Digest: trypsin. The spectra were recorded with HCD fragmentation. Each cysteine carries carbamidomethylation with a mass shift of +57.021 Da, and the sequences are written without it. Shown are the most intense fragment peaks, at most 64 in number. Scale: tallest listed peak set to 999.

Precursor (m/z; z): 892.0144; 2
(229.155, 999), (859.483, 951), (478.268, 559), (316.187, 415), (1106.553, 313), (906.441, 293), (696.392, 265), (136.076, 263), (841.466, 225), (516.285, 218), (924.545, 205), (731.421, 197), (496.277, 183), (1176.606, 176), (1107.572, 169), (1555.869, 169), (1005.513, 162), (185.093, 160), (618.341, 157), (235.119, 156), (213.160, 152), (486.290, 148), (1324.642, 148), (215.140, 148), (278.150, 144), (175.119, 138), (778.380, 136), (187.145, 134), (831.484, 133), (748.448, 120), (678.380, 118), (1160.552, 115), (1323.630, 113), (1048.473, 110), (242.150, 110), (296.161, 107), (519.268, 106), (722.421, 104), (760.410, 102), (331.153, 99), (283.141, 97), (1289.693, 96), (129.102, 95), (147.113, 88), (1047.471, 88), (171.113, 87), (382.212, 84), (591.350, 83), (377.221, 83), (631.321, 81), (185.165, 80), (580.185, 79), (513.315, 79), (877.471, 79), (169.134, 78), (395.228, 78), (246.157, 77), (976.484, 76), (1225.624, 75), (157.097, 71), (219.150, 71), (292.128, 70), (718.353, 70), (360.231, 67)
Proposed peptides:
1. HPNAVVLQPPTVTISPL: good
Modifications: none
Elemental formula: C82H135N21O23
Theoretical neutral mass: 1782.0040 Da
Error: +5.8 ppm
Intensity explained: 41%
Backbone bonds with an ion: 7 of 16
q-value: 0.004
Neutral mass: 1782.014 Da
Termini: one end was not made by the enzyme
Stretches of unproven order: H1-P2, N3-V5, P9-I14, P16-L17
Peak identities:
(229.155, 999) [y2], (859.483, 951) [b8], (478.268, 559) [unassigned], (316.187, 415) [y3], (1106.553, 313) [unassigned], (906.441, 293) [unassigned], (696.392, 265) [unassigned], (136.076, 263) [unassigned], (841.466, 225) [b8-H2O], (516.285, 218) [unassigned], (924.545, 205) [y9], (731.421, 197) [b7], (496.277, 183) [int PPTVT], (1176.606, 176) [unassigned], (1107.572, 169) [unassigned], (1555.869, 169) [unassigned], (1005.513, 162) [unassigned], (185.093, 160) [unassigned], (618.341, 157) [b6], (235.119, 156) [b2], (213.160, 152) [unassigned], (486.290, 148) [unassigned], (1324.642, 148) [unassigned], (215.140, 148) [unassigned], (278.150, 144) [int PPT-H2O], (175.119, 138) [unassigned], (778.380, 136) [unassigned], (187.145, 134) [unassigned], (831.484, 133) [a8], (748.448, 120) [unassigned], (678.380, 118) [unassigned], (1160.552, 115) [unassigned], (1323.630, 113) [unassigned], (1048.473, 110) [unassigned], (242.150, 110) [unassigned], (296.161, 107) [int PPT], (519.268, 106) [b5], (722.421, 104) [unassigned], (760.410, 102) [unassigned], (331.153, 99) [b3-H2O], (283.141, 97) [int PNA], (1289.693, 96) [unassigned], (129.102, 95) [unassigned], (147.113, 88) [unassigned], (1047.471, 88) [unassigned], (171.113, 87) [unassigned], (382.212, 84) [int PNAV], (591.350, 83) [unassigned], (377.221, 83) [unassigned], (631.321, 81) [unassigned], (185.165, 80) [unassigned], (580.185, 79) [unassigned], (513.315, 79) [unassigned], (877.471, 79) [unassigned], (169.134, 78) [unassigned], (395.228, 78) [int PPTV], (246.157, 77) [unassigned], (976.484, 76) [unassigned], (1225.624, 75) [unassigned], (157.097, 71) [unassigned], (219.150, 71) [unassigned], (292.128, 70) [unassigned], (718.353, 70) [unassigned], (360.231, 67) [unassigned]